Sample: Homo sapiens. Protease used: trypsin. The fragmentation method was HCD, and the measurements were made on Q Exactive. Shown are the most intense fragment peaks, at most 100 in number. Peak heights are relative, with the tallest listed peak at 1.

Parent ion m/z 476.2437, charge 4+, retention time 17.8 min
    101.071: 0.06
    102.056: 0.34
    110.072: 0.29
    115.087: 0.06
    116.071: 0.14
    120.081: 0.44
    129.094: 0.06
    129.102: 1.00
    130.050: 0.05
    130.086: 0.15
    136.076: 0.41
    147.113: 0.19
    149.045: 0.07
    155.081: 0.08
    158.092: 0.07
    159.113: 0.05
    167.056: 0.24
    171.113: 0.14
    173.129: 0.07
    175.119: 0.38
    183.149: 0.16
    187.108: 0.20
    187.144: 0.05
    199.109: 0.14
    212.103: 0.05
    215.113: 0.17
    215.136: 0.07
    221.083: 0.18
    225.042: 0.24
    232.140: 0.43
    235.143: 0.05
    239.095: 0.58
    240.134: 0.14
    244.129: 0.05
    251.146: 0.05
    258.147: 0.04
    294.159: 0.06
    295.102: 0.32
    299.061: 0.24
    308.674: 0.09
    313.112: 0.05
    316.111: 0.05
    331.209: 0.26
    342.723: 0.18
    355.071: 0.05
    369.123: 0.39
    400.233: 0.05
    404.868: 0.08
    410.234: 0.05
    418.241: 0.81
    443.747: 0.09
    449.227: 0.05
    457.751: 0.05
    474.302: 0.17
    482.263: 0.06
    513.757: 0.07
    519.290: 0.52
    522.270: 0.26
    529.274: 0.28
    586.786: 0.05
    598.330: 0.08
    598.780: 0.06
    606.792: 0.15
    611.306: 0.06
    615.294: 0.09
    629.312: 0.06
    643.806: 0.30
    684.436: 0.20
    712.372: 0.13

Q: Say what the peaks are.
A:
102.056 → Imm-E
120.081 → Imm-F
158.092 → y1-NH3
175.119 → y1
212.103 → internal GGP
215.113 → y2-NH3
232.140 → y2
244.129 → b2
251.146 → y5-H2O²⁺
308.674 → y6²⁺
331.209 → y3
400.233 → y4-H2O
418.241 → y4
449.227 → b8-NH3²⁺
457.751 → b8²⁺
513.757 → b9-NH3²⁺
519.290 → y5
522.270 → b9²⁺
586.786 → b10²⁺
598.330 → y6-H2O
606.792 → b11-NH3²⁺
615.294 → b11²⁺
643.806 → b12²⁺
712.372 → y8-H2O

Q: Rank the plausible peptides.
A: KDVGRPNFEEGGPTSVGR [very strong]

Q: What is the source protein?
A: GRB10-interacting GYF protein 2 (GIGYF2, Q6Y7W6), residues 175 to 192.

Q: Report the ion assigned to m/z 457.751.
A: The annotation at m/z 457.751 is b8²⁺, which stands for the first 8 residues (KDVGRPNF), charge 2+.

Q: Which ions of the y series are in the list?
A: y1, y2, y3, y4, y5 and y6.

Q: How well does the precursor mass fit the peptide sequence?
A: By calculation the m/z is 476.2421, which means an error of +3.4 ppm.